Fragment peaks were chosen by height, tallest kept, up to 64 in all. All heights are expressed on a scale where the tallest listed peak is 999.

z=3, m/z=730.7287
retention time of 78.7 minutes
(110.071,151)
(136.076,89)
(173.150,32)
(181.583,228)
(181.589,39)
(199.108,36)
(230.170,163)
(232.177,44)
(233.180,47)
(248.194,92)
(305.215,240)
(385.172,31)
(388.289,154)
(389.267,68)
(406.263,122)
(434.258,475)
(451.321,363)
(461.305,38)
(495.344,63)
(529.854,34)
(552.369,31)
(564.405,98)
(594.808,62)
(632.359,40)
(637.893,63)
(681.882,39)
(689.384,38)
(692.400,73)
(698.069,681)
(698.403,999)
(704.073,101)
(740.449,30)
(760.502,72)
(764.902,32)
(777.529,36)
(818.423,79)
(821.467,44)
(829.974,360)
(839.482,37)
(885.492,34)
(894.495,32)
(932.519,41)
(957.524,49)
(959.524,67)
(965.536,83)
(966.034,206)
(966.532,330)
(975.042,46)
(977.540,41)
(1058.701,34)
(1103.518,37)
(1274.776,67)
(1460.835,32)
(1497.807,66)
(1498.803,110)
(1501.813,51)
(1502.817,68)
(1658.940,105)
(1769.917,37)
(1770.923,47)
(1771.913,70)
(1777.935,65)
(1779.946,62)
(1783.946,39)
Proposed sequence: [TMTpro]-EPTGESES[Phospho]LVGRLK[TMTpro]
Confidence: 98%
Error: +2.4 ppm
Matched intensity: 58%
Cleavages seen: 8 of 13
Source protein: Pre-mRNA-splicing helicase BRR2, putative (PF3D7_0422500, Q8IFP1)
Position in protein: 32-45
Species: Plasmodium falciparum
Labelled peaks:
* 451.321 = y1
* 564.405 = y2
* 777.529 = y4
* 389.267 = y4(2+)
* 495.344 = y6(2+)
* 434.258 = b1
* 632.359 = b3
* 689.384 = b4
* 818.423 = b5
* 760.502 = y4-NH3
* 1058.701 = y7-H3PO4
* 529.854 = y7-H3PO4(2+)
* 1274.776 = y9-H3PO4
* 637.893 = y9-H3PO4(2+)
* 1460.835 = y11-H3PO4
* 1658.940 = y13-H3PO4
* 829.974 = y13-H3PO4(2+)
* 1103.518 = b8-H3PO4
* 764.902 = b12-H3PO4(2+)
* 406.263 = a1
* 698.069 = precursor-H3PO4(3+)
* 199.108 = internal PT
* 385.172 = internal PTGE
* 305.215 = cleaved tag
* 698.403 = precursor-H3PO4(3+) M+1

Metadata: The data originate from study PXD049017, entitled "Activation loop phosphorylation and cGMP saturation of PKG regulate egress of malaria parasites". The biological source of the sample is Plasmodium falciparum 3D7. Conditions of this sample: strain: 3D7; material: schizonts; treatment: compound 2 for 2 h then washout for 15 min; extract: phosphopeptides (SMOAC TiO2 and Fe-NTA), high pH reversed-phase fraction; tmt mix: PKG-GFP control, pkg T695A and pkg T695E lines (rapamycin treated), 3 biological x 2 technical replicates; fraction: 4. Peptides were generated by digestion with trypsin. The instrument was Orbitrap Eclipse, and the fragmentation method was HCD.